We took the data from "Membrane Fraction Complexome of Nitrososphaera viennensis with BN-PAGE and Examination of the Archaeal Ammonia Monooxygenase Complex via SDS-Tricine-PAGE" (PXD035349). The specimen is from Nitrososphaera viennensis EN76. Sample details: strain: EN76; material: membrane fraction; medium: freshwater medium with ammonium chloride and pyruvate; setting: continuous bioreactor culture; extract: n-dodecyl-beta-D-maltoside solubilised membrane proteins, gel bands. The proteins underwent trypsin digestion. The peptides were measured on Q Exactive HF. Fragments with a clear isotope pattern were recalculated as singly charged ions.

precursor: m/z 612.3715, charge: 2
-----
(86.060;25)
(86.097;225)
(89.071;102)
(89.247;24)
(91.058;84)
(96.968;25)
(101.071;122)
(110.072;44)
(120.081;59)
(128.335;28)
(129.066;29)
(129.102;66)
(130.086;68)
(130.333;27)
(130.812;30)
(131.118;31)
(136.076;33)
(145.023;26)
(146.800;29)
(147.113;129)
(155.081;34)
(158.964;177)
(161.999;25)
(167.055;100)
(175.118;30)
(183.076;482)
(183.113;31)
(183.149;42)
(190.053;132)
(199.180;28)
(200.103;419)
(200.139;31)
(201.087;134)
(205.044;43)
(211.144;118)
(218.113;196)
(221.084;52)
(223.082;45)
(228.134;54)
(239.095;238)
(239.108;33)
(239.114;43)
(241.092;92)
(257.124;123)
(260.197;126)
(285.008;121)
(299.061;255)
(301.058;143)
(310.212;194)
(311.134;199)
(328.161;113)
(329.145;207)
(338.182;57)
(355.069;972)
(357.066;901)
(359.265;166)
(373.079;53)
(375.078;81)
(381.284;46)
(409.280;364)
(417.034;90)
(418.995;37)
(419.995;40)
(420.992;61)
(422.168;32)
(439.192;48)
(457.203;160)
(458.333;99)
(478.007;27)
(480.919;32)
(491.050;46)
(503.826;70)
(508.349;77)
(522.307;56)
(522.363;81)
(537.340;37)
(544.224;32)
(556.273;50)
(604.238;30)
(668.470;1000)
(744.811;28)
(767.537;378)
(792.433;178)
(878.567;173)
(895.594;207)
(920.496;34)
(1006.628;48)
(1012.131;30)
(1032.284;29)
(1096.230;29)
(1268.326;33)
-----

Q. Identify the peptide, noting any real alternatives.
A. (ac)-SAQQVPIVVLK (secure, 99%)

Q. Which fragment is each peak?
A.
immonium L/I 86.097
immonium Q 101.071
y1-H2O 129.102
y1-NH3 130.086
y1 147.113
b2-H2O 183.076
b2 201.087
y2 260.197
int(VPI) 310.212
b3-H2O 311.134
int(AQQ) 328.161
b3 329.145
y3 359.265
int(VPIV) 409.280
b4-H2O 439.192
b4 457.203
y4 458.333
int(PIVVL) 522.363
b5 556.273
y6 668.470
y7 767.537
y8-NH3 878.567
y8 895.594
y9-NH3 1006.628

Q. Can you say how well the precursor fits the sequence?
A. Against the calculated m/z of 612.3715, the error is -0.1 ppm.

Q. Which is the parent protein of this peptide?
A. Archaeal thermosome (ths4, A0A060HLU1), residues 2 to 12.

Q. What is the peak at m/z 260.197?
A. You are looking at y2 at m/z 260.197, which corresponds to the last 2 residues (LK), charge 1+.

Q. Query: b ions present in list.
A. b2, b3, b4 and b5.